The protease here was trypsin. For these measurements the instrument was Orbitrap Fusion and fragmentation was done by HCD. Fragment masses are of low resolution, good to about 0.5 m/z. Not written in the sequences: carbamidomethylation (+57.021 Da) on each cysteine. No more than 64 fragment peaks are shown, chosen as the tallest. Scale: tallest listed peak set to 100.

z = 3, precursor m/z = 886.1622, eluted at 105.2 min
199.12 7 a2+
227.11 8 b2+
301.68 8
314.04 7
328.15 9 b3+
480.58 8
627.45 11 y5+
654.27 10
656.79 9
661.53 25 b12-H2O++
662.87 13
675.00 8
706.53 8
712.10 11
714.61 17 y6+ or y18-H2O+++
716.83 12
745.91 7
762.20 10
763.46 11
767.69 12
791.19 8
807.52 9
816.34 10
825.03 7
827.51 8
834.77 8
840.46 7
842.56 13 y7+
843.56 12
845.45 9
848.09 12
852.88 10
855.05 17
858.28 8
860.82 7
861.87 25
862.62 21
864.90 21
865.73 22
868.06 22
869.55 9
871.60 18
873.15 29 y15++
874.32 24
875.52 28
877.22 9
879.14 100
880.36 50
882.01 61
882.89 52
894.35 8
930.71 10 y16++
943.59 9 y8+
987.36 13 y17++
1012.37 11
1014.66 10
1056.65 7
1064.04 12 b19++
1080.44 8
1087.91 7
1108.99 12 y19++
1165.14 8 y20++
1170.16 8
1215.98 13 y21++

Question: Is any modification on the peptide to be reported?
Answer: No, none to report.

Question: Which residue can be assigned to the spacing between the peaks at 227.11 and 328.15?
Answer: A gap of 101.04 fits threonine (T), residue mass 101.05.

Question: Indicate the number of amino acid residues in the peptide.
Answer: Its length is 23 residues.

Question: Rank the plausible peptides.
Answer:
  LLTLGWLDGEKILNFTQSPIEIR (99%)